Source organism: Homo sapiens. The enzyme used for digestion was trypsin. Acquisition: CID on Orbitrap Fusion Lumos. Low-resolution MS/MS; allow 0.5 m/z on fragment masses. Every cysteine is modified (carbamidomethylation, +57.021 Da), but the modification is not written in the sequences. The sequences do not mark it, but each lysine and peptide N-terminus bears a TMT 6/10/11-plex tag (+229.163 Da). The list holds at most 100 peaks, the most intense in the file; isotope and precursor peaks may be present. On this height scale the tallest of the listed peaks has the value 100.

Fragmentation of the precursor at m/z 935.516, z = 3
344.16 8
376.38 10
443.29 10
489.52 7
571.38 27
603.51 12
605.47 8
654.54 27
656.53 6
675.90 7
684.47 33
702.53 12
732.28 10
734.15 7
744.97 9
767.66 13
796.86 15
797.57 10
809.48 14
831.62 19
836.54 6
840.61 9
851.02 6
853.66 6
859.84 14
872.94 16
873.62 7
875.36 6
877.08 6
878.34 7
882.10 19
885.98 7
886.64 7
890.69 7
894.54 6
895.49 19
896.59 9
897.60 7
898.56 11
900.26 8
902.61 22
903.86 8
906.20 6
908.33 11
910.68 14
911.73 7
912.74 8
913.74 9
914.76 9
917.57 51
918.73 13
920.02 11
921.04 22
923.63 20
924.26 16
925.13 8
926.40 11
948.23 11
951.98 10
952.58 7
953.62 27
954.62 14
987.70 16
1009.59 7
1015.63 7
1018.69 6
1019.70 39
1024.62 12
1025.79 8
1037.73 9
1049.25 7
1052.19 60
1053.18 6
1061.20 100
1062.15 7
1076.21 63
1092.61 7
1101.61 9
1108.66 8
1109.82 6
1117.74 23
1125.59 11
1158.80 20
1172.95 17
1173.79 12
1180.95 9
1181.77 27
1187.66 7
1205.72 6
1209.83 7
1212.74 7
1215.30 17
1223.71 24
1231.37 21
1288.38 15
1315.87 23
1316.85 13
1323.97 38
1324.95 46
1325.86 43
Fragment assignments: y1 at 376.38; y2 at 489.52; y3 at 603.51; y4 at 702.53; y5 at 831.62; y6 at 902.61; y7 at 1015.63; y9 at 1187.66; y14++ at 898.56; y15++ at 948.23; y17++ at 1061.20; y18++ at 1117.74; y19++ at 1181.77; y20++ at 1231.37; b1 at 344.16; b2 at 443.29; b3 at 571.38; b4 at 684.47; b6 at 910.68; b7 at 1009.59; b9 at 1223.71; b12++ at 809.48; b14++ at 895.49; b15++ at 951.98; b16++ at 987.70; b17++ at 1052.19; b18++ at 1101.61; b19++ at 1158.80; b20++ at 1215.30; y18-H2O++ at 1108.66; b9-H2O at 1205.72; b13-H2O++ at 851.02; b14-H2O++ at 886.64; b6 iso1 at 911.73
Ranked matches:
1. NVQLPEVTINEETALAEVNLK and a sodium ion in place of a proton (+21.982 Da), position not fixed by the fragments (90%)
From protein: Exosome complex component RRP43 (EXOSC8, Q96B26)
Location: 162-182
Species: Homo sapiens